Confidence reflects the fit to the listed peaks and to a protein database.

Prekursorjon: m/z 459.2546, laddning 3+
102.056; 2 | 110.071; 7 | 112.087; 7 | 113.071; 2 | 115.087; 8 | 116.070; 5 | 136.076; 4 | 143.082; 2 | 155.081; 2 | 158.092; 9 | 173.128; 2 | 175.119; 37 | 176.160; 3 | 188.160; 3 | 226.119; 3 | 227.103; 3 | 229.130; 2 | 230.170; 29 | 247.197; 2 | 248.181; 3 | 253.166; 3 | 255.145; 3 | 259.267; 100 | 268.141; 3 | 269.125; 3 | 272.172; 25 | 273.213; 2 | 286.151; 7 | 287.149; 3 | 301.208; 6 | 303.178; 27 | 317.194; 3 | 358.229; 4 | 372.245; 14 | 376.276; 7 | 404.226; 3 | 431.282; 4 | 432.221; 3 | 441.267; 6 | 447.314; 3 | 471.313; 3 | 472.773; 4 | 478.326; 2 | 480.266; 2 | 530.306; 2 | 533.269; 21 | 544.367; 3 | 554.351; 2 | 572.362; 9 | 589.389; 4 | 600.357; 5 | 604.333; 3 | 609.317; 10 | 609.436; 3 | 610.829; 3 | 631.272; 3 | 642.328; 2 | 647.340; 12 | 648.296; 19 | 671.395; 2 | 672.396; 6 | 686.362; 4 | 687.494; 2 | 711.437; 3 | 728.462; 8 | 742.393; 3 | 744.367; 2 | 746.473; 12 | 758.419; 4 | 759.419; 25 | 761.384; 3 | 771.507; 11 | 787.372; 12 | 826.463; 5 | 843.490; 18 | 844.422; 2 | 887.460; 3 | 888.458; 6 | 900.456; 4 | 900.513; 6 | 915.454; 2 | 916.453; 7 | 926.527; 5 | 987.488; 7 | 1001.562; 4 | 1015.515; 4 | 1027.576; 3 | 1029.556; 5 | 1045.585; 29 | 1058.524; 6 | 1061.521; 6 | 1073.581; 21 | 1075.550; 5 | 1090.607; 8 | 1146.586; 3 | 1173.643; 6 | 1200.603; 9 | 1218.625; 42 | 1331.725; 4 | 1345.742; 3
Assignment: (tmt)-AASLRDTEQR
Certainty: firm, 99%
Mods: a TMT 6/10/11-plex tag on the N-terminus
Elemental formula: C53[13C]4H99N18[15N]O20
Error: +0.1 ppm
Backbone bonds with an ion: 8 of 9
Ion assignments: 175.12 y(1); 303.18 y(2); 432.22 y(3); 533.27 y(4); 648.30 y(5); 1075.55 y(9); 301.21 b(1); 372.25 b(2); 572.36 b(4); 728.46 b(5); 843.49 b(6); 472.77 b(7)(2+); 1073.58 b(8); 158.09 y(1)-NH3; 286.15 y(2)-NH3; 631.27 y(5)-NH3; 787.37 y(6)-NH3; 900.46 y(7)-NH3; 987.49 y(8)-NH3; 1058.52 y(9)-NH3; 441.27 b(3)-H2O; 554.35 b(4)-H2O; 711.44 b(5)-NH3; 826.46 b(6)-NH3; 926.53 b(7)-H2O; 273.21 a(1); 431.28 a(3); 544.37 a(4); 1045.59 a(8); 102.06 imm(E); 112.09 imm(R-NH3); 230.17 cleaved tag

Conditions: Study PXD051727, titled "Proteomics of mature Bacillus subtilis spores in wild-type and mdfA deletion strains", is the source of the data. Species of origin: Bacillus subtilis PY79. Sample conditions: strain: PY79; material: mature spores; extract: high pH reversed-phase peptide fraction; fraction: 2. The digestion used trypsin. For these measurements the instrument was Orbitrap Fusion.